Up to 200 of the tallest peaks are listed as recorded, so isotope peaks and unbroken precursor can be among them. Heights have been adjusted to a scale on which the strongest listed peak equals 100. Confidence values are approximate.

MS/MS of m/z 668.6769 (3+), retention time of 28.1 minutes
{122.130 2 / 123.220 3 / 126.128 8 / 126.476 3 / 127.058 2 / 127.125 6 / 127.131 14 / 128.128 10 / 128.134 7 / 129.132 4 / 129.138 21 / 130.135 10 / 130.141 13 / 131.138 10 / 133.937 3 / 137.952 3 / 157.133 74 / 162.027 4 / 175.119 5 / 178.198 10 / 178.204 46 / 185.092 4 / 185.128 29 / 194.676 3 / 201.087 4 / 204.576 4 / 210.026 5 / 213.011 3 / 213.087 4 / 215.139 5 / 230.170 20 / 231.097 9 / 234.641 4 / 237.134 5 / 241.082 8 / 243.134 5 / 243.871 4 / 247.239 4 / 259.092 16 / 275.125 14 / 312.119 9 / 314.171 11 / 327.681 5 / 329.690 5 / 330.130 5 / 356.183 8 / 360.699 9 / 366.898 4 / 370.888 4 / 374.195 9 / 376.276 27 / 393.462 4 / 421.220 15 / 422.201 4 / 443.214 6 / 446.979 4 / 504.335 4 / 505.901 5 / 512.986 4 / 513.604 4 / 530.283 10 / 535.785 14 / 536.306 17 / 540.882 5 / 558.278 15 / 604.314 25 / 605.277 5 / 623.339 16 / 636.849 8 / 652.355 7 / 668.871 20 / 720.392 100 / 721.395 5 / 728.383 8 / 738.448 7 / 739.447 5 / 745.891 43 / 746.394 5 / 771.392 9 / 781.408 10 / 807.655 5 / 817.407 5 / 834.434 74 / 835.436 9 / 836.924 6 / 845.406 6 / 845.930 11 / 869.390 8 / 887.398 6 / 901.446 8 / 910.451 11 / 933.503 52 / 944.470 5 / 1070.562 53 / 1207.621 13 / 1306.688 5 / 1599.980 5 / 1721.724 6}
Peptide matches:
#1 AIEEAPSVHHVNPSC(cam)K(tmt) (prob. 99%)
Elemental formula: C83[13C]4H139N24[15N]O27S
Theoretical neutral mass: 2003.0097 Da
Cleavages seen: 13 of 15
Source protein: Prostaglandin E synthase 2 (Ptges2, Q8BWM0)
Protein's organism: Mus musculus
Precursor neutral mass: 2003.009 Da
Peaks accounted for: 720.392 -> y4, 157.133 -> a2, 834.434 -> y5, 1070.562 -> y7, 933.503 -> y6, 745.891 -> y11^2, 185.128 -> b2, 376.276 -> y1, 604.314 -> y8^2, 129.138 -> reporter, 230.170 -> intact tag, 536.306 -> y2, 623.339 -> y3, 259.092 -> int(EE), 558.278 -> int(PSVHH), 421.220 -> int(PSVH), 535.785 -> y7^2, 275.125 -> int(HH), 127.131 -> reporter, 1207.621 -> y8, 130.141 -> reporter, 314.171 -> b3, 910.451 -> y14^2, 845.930 -> y13^2, 781.408 -> y12^2, 130.135 -> reporter, 131.138 -> reporter, 128.128 -> reporter, 835.436 -> y5 isotope, 312.119 -> int(EEA-H2O), 360.699 -> y4^2, 374.195 -> int(VHH), 231.097 -> int(EE-CO), 901.446 -> y14-H2O^2, 126.128 -> reporter, 241.082 -> int(EE-H2O), 128.134 -> reporter, 443.214 -> b4, 836.924 -> y13-H2O^2, 127.125 -> reporter, 243.134 -> int(IE), 330.130 -> int(EEA), 1306.688 -> y9, 817.407 -> y5-NH3, 746.394 -> y11^2 isotope, 237.134 -> int(VH), 721.395 -> y4 isotope, 215.139 -> int(IE-CO), 185.092 -> int(PS), 129.132 -> reporter, 201.087 -> int(EA)

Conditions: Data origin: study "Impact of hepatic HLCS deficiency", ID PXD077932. The sample was sourced from Mus musculus. Recorded for this sample: run type: fraction series; material: liver; genotype: Hlcs floxed; time: 24 h fasted; tmt mix: eGFP-injected control and iCre-injected Hlcs liver knockout; fraction: 12. Digest: trypsin. Recorded with HCD fragmentation (instrument: Orbitrap Fusion Lumos).